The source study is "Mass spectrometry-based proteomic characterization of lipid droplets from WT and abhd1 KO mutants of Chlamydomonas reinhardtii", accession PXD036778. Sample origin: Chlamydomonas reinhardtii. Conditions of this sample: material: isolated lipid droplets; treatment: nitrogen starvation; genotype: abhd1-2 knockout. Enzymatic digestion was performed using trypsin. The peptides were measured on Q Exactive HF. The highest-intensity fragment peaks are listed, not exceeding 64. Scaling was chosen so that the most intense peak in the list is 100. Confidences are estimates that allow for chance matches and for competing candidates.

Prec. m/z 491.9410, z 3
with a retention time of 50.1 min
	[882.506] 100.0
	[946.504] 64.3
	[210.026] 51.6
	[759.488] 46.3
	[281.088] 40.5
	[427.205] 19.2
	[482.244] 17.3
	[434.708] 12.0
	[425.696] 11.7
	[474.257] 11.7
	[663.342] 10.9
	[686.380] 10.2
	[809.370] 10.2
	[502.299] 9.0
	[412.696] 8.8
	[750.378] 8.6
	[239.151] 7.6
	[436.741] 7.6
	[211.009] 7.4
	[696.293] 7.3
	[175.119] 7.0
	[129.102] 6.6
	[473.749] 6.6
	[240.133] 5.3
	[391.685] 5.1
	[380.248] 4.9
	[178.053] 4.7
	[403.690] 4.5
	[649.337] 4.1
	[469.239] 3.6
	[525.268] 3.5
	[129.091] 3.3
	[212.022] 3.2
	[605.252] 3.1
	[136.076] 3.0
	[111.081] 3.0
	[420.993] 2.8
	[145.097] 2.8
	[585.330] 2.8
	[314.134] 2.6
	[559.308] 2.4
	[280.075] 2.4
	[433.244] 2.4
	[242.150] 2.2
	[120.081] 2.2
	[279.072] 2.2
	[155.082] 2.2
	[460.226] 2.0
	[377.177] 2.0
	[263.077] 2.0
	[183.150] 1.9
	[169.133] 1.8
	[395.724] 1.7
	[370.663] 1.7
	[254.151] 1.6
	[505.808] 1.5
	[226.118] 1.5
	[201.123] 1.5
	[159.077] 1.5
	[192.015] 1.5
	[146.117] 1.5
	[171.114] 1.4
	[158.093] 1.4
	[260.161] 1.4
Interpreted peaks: y1 175.119 | y4 502.299 | y5 649.337 | y6 750.378 | y8 946.504 | y8(2+) 473.749 | b2 159.077 | y1-NH3 158.093 | y6-CH4SO 686.380 | y8-CH4SO 882.506 | b3-H2O 254.151
Peptide: ASIQKPVTM(+15.99)VLDR, near certain
Mods: oxidation on M9; Molecular formula: C63H112N18O20S; Intensity explained: 36%; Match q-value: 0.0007; Source protein: Plasma membrane ATPase (PMA2, Q93Z22); Taxon: Chlamydomonas reinhardtii; Neutral mass: 1472.801 Da; Residues the ladder does not order: A1-S2, I3-K5, P6-V7, V10-D12